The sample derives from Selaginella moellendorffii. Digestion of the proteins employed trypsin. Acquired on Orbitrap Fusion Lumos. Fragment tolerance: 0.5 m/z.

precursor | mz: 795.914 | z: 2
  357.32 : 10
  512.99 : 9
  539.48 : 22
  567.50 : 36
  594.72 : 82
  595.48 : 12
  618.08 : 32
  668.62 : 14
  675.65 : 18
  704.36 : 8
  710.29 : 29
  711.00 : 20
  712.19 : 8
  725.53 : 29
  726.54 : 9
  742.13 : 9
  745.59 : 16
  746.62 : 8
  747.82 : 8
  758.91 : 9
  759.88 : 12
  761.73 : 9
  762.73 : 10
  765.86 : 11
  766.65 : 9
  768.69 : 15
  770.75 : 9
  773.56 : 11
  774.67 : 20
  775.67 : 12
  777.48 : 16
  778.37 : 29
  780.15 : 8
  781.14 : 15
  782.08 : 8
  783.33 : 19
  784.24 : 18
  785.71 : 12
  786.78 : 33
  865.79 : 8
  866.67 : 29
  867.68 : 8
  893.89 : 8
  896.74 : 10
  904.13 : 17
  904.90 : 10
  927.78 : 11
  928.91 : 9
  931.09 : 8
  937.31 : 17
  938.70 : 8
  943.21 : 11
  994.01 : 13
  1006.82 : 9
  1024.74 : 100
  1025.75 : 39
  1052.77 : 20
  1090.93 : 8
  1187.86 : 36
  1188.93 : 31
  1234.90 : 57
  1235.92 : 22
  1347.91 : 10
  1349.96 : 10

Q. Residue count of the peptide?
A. The peptide has 15 residues.

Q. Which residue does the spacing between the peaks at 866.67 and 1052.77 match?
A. The difference is 186.10, which corresponds to tryptophan (W), residue mass 186.08.

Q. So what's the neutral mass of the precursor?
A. By the relation M = (m/z − 1.00728) × 2, M is 1589.813 Da.

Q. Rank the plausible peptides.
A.
- AGIDPLPSDWPPTPK [confident, 99%]

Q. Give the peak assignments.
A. 1024.74 is y9 | 1234.90 is y11 | 1025.75 is y9 iso1 | 567.50 is b6 | 786.78 is precursor-H2O++ | 618.08 is y11++ | 866.67 is b9 | 725.53 is y6 | 1235.92 is y11 iso1 | 539.48 is y5 | 1052.77 is b10 | 675.65 is y12++ | 927.78 is y8 | 1349.96 is y12 | 1347.91 is b13 | 357.32 is b4 | 512.99 is y9++ | 726.54 is y6 iso1 | 867.68 is b9 iso1

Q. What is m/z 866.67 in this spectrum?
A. mz=866.67; ion=b9; description=the first 9 residues (AGIDPLPSD), charge 1+

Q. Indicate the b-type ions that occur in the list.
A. b4, b6, b9, b10 and b13.

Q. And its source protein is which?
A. Strictosidine synthase conserved region domain-containing protein (SELMODRAFT_136874, D8TCK9), residues 28 to 42.